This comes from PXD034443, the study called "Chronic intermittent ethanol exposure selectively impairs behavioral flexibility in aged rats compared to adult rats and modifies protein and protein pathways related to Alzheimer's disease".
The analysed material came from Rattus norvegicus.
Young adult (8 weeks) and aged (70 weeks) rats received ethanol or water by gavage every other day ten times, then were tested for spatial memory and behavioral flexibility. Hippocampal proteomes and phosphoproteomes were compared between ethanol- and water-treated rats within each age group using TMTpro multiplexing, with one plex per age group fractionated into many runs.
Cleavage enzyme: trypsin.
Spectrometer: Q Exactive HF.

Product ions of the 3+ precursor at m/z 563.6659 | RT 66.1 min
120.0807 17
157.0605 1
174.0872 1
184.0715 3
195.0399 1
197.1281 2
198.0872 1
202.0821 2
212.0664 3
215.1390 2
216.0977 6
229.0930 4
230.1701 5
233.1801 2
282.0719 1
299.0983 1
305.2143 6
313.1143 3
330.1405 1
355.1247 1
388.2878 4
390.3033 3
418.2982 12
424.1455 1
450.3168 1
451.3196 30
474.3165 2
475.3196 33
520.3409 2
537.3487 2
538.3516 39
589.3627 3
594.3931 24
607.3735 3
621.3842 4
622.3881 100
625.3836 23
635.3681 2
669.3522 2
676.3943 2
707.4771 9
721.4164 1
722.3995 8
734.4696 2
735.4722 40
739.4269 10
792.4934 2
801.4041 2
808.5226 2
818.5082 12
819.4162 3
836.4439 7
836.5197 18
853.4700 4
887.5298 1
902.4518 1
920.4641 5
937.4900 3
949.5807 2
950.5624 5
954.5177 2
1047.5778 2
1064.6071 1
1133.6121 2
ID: (tmtpro)-LGFITNNSSK(tmtpro) 0.99
Modifications: a TMTpro tag on the N-terminus and a TMTpro tag on K10 | Molecular formula: C63[13C]14H127N15[15N]4O22 | Monoisotopic mass: 1687.9754 Da | Mass error: +0.3 ppm | Share of listed intensity explained: 88% | Protein's organism: Rattus norvegicus | Stretches of unproven order: none
Ion assignments: 120.0807 = imm F, 174.0872 = int(NS-CO), 184.0715 = int(NS-H2O), 197.1281 = int(IT-H2O), 198.0872 = int(TN-H2O), 202.0821 = int(NS), 215.1390 = int(IT), 216.0977 = int(TN), 229.0930 = int(NN), 305.2143 = intact tag, 330.1405 = int(TNN), 390.3033 = a1+, 418.2982 = b1+, 451.3196 = y1+, 475.3196 = b2+, 520.3409 = y2-H2O+, 538.3516 = y2+, 594.3931 = a3+, 607.3735 = y3-H2O+, 622.3881 = b3+, 625.3836 = y3+, 707.4771 = a4+, 721.4164 = y4-H2O+, 722.3995 = y4-NH3+, 735.4722 = b4+, 739.4269 = y4+, 808.5226 = a5+, 818.5082 = b5-H2O+, 836.4439 = y5-NH3+, 836.5197 = b5+, 853.4700 = y5+, 937.4900 = y6-NH3+, 950.5624 = b6+, 954.5177 = y6+, 1047.5778 = b7-NH3+, 1064.6071 = b7+